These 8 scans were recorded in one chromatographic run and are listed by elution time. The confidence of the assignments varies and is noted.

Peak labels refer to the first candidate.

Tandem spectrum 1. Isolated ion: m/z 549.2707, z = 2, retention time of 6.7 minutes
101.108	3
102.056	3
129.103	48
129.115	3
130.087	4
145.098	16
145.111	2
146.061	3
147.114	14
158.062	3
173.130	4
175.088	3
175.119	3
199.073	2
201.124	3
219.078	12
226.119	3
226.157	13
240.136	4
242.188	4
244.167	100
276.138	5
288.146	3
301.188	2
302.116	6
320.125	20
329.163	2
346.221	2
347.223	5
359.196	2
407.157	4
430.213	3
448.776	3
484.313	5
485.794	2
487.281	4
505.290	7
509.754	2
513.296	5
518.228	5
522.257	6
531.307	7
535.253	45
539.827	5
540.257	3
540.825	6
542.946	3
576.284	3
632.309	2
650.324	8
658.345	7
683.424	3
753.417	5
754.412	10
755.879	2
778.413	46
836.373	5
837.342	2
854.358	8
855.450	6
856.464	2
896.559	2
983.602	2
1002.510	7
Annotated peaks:
- y2, 244.167
- y1-H2O, 129.103
- y6, 778.413
- internal KQYD, 535.253
- b2, 320.125
- y1, 147.114
- y2-H2O, 226.157
- b6, 854.358
- y5, 650.324
- b2-H2O, 302.116
- y4, 522.257
- b6-H2O, 836.373
- internal QYD, 407.157
- y1-NH3, 130.087
- b4, 576.284
- imm(K), 101.108
- b3-H2O, 430.213
- parent-H2O 2+, 540.257
- y3, 359.196
- b6-NH3, 837.342
- y5-H2O, 632.309
Best candidate: TW(+31.99)KQYDPK
Match confidence: fairly high, 90%
Modifications: dioxidation on W2 | Theoretical neutral mass: 1096.5189 Da | Bonds covered: 6 of 7 | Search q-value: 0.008 | Protein: Heme-binding protein A (DEACI_2838, A0A8S0Y3K4) | Residues: 55-62

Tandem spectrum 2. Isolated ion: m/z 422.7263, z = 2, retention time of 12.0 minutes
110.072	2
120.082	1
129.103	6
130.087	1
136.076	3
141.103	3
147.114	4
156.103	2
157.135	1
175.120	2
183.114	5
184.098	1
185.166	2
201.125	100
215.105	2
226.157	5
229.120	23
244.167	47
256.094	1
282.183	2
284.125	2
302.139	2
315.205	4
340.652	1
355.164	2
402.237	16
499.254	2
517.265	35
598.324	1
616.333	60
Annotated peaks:
- a2, 201.125
- y6, 616.333
- y2, 244.167
- y5, 517.265
- b2, 229.120
- y4, 402.237
- y1-H2O, 129.103
- y2-H2O, 226.157
- y3, 315.205
- y1, 147.114
- internal VDS, 302.139
- internal VDS-H2O, 284.125
- y5-H2O, 499.254
- internal VD, 215.105
- y6-H2O, 598.324
- y1-NH3, 130.087
Best candidate: DLVDSAPK
Match confidence: high, 99%
Modifications: none | Theoretical neutral mass: 843.4338 Da | Bonds covered: 6 of 7 | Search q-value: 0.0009 | Protein: Large ribosomal subunit protein bL12 (rplL, A0A8S0WEH6) | Residues: 91-98

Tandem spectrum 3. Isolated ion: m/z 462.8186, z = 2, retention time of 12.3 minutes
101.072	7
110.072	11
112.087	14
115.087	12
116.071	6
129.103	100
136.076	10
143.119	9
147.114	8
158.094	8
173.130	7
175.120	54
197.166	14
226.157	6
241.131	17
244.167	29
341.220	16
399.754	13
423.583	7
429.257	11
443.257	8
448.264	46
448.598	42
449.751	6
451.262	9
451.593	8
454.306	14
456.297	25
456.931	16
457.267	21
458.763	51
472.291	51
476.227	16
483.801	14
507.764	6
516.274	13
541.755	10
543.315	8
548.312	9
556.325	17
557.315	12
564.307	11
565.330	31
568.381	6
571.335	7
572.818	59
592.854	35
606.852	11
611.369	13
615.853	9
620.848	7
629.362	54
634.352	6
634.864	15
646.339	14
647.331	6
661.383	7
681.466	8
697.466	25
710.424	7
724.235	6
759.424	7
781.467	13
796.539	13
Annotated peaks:
- y1-H2O, 129.103
- y2, 244.167
- y6, 697.466
- parent-NH3 2+, 454.306
- y7, 796.539
- b6, 681.466
- y1, 147.114
- imm(Q), 101.072
- b4-H2O 2+, 226.157
- b5, 568.381
Best candidate: KVLQVLPK
Match confidence: medium, 65%

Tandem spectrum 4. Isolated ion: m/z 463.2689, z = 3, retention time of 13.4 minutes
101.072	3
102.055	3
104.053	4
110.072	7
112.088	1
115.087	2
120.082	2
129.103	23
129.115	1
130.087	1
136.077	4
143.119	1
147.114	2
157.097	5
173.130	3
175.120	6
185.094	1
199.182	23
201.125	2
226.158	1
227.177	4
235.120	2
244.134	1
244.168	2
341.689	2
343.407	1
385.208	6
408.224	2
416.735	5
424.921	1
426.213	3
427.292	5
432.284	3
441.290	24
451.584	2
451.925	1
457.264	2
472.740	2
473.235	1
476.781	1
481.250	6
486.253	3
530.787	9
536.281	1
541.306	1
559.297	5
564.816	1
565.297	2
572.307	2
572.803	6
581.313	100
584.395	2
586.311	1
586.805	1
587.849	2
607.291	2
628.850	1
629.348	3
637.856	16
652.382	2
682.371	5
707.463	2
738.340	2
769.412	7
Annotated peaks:
- y10 2+, 581.313
- a2, 199.182
- y11 2+, 637.856
- y9 2+, 530.787
- imm(H), 110.072
- y10-NH3 2+, 572.803
- y8 2+, 481.250
- y1, 175.120
- b4, 427.292
- y7 2+, 416.735
- b2, 227.177
- y4, 426.213
- y11-NH3 2+, 629.348
- internal TV-CO, 173.130
- imm(E), 102.055
- parent-H2O 3+, 457.264
- y8-NH3 2+, 472.740
- internal TV, 201.125
- y10-H2O 2+, 572.307
- y7-NH3 2+, 408.224
- y11-H2O 2+, 628.850
- imm(R-NH3), 112.088
- imm(R), 129.115
Best candidate: LITVEHIRPD(-18.01)GR
Match confidence: fairly high, 85%
Modifications: dehydration on D10 | Theoretical neutral mass: 1386.7732 Da | Bonds covered: 7 of 11 | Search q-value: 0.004 | Protein: Polyribonucleotide nucleotidyltransferase (pnp, A0A8S0WH99) | Residues: 313-324

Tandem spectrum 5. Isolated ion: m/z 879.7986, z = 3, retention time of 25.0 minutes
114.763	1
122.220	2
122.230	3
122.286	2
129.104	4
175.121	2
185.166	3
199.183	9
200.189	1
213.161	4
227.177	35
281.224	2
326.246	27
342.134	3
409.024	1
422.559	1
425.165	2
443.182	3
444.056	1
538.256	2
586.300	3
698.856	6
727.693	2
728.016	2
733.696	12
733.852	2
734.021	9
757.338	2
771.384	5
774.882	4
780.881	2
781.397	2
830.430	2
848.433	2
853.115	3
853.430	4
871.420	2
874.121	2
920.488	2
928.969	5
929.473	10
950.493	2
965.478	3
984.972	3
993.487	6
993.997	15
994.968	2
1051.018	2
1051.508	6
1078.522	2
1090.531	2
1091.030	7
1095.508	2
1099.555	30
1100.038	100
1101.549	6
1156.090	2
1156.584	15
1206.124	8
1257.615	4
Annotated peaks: no ion series assigned
Best candidate: no confident match

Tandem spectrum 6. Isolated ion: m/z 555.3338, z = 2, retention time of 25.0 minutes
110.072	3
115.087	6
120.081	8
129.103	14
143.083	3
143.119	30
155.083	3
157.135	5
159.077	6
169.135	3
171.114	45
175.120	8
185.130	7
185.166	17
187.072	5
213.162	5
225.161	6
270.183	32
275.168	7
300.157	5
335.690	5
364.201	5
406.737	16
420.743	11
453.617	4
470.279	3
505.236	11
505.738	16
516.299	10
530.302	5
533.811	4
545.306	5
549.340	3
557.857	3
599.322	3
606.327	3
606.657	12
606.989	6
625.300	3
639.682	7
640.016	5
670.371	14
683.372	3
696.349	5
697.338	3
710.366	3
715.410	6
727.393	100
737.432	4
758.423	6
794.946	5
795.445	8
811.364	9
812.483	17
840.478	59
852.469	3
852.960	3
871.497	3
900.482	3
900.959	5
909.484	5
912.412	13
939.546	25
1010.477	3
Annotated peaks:
- y7, 727.393
- y8, 840.478
- b2, 171.114
- b3, 270.183
- a2, 143.119
- y9, 939.546
- internal VL-CO, 185.166
- y6, 670.371
- y8 2+, 420.743
- y4, 516.299
- y1, 175.120
- imm(F), 120.081
- y7 2+, 364.201
- y6 2+, 335.690
- internal VL, 213.162
- internal AT(-18.01), 155.083
- y9 2+, 470.279
- y7-NH3, 710.366
Best candidate: AVVLGAT(-18.01)PFPR
Match confidence: fairly high, 90%
Modifications: dehydration on T7 | Theoretical neutral mass: 1108.6393 Da | Bonds covered: 6 of 10 | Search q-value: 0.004 | Protein: Pyruvate kinase (DEACI_2592, A0A8S0WZE6) | Residues: 390-400

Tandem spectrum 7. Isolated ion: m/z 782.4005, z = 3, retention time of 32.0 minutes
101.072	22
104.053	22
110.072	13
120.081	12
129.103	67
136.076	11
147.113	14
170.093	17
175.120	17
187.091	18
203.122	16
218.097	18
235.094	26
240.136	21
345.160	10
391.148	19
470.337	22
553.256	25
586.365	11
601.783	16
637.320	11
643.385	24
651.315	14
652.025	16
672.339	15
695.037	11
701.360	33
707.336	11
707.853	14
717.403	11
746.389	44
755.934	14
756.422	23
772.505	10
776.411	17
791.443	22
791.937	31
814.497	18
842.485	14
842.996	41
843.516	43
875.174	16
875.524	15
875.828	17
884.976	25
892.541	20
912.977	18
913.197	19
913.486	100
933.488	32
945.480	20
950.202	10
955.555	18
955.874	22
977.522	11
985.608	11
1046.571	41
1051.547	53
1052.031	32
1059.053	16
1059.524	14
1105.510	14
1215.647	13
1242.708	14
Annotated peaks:
- y14 2+, 746.389
- b10 2+, 553.256
- imm(M), 104.053
- y1, 175.120
- b11 2+, 601.783
- a2, 203.122
- b10, 1105.510
- b12 2+, 651.315
- b13 2+, 707.853
- imm(H), 110.072
- y6, 586.365
- b3, 345.160
Best candidate: MVNIAMHGHNPVLS(-18.01)EM(+15.99)VVAAAR
Match confidence: very low, 20%
Other possibilities: MVNIAMHGHNPVLSE(-18.01)M(+15.99)VVAAAR, very low, 20%
Same sequence; the site is what is uncertain.

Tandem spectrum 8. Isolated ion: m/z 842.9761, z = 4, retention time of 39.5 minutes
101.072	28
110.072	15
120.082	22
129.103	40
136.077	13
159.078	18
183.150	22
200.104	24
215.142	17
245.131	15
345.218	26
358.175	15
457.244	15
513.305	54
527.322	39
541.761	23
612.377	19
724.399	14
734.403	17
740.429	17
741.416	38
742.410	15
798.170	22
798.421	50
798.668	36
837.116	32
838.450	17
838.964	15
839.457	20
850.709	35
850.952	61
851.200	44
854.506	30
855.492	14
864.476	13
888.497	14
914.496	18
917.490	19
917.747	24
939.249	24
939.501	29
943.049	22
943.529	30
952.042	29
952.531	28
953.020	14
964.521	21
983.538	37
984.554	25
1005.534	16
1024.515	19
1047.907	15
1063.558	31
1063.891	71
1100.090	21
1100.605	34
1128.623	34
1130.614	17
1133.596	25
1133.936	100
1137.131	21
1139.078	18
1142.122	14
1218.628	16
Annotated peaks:
- y5, 513.305
- y1-H2O, 129.103
- y7, 741.416
- y9, 983.538
- b22-NH3 2+, 1128.623
- y20-NH3 2+, 1063.558
- b18-NH3 2+, 943.529
- y8, 854.506
- b18 2+, 952.042
- a1, 101.072
- y3, 345.218
- b18-H2O 2+, 943.049
- b22 2+, 1137.131
- b21-NH3 2+, 1100.090
- y6, 612.377
- parent-H2O 4+, 838.450
- imm(H), 110.072
- b8, 855.492
- y7-NH3, 724.399
Best candidate: QGN(+0.98)KLVLTVGKSHPVELTPSEGIEIEVPAPTK
Match confidence: low, 50%
Other possibilities: QGNKLVLTVGKSHPVELTPSEGIEIEVPAPTK selected as M+1, very low, 30%
The 1 Da shift has two readings: isotope or deamidation.

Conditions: Sample origin: Acididesulfobacillus acetoxydans. The sample: strain: DSM 29876; material: cells; medium: anoxic basal medium with glycerol and yeast extract; time: mid-exponential phase; treatment: sulfate as electron acceptor (20 mM sulfate). Enzyme used for proteolysis: trypsin. Fragmentation: HCD; instrument: Orbitrap Exploris 480.